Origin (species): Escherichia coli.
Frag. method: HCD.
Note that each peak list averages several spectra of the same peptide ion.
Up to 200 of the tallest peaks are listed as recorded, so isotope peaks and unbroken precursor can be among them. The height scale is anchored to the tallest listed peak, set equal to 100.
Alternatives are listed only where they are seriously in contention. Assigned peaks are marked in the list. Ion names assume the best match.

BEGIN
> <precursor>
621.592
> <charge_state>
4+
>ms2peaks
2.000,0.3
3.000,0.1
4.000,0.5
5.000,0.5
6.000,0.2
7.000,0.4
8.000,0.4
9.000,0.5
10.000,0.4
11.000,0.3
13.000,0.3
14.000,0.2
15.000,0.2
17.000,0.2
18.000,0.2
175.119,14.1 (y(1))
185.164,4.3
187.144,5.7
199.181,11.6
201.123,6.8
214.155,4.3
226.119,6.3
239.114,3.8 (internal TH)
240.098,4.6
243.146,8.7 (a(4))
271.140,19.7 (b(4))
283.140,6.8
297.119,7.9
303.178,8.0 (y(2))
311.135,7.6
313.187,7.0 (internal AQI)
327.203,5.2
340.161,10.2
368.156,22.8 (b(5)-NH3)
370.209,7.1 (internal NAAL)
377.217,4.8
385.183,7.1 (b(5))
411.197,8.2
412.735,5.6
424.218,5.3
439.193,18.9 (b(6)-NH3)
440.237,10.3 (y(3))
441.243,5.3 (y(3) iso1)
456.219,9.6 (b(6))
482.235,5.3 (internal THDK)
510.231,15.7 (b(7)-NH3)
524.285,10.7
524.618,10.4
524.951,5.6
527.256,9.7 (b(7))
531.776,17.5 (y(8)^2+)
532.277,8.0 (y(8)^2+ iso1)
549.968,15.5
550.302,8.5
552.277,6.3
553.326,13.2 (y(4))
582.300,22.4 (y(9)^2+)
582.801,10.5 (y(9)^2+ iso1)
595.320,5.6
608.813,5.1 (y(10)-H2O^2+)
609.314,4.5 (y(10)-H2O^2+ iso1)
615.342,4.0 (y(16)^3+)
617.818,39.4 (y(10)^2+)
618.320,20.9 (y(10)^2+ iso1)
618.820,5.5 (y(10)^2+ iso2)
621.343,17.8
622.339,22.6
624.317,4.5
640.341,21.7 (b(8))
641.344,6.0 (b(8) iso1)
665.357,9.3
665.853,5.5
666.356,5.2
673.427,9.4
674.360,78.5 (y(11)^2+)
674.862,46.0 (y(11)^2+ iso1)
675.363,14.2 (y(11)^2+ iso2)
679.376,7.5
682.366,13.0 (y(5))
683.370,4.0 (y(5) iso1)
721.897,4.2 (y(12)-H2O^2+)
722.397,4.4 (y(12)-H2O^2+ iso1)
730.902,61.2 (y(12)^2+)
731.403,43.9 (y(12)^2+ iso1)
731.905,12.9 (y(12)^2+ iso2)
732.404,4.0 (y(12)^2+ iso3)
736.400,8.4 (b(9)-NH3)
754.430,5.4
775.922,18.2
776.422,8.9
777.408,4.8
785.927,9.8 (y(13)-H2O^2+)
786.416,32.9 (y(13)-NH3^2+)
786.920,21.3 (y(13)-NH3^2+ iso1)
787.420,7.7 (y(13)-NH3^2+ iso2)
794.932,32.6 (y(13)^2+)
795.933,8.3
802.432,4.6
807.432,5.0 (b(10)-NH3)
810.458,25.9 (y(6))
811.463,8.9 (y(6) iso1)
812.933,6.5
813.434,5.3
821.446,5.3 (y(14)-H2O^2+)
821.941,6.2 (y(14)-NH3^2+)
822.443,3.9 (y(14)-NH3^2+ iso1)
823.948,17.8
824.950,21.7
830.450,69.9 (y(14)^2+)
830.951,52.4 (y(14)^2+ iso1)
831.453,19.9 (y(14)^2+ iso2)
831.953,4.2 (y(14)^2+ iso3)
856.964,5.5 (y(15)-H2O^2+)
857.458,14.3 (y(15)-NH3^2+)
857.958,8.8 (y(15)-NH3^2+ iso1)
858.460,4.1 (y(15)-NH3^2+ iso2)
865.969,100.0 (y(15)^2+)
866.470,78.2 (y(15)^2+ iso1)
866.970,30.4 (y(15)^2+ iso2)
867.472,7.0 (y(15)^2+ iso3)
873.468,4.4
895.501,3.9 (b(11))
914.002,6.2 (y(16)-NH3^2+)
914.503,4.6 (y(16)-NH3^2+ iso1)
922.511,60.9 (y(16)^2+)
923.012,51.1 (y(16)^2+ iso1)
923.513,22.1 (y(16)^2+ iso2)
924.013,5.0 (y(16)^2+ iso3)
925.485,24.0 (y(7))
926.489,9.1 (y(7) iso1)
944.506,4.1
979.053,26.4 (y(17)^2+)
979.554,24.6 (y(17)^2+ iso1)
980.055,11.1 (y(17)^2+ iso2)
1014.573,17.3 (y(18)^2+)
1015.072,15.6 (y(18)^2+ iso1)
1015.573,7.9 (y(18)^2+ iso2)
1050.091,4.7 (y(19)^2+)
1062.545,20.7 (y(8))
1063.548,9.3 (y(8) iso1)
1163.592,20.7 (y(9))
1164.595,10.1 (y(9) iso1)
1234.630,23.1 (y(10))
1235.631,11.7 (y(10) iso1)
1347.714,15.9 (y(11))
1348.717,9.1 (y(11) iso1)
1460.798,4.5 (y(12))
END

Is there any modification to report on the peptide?
Modifications to report: none.

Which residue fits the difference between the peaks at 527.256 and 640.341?
A residue mass of 113.084, that of leucine or isoleucine (L/I), matches the observed gap of 113.085.

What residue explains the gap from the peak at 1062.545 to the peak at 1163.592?
The interval measures 101.047 and matches threonine (T), residue mass 101.048.

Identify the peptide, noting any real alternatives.
AGAANAALLAAQILATHDKELHQR
Confidence: 99%

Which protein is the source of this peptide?
N5-carboxyaminoimidazole ribonucleotide mutase (purE, P0AG18), residues 124 to 147.

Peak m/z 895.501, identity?
m/z 895.501 is identified as b(11), representing the first 11 residues (AGAANAALLAA), charge 1+.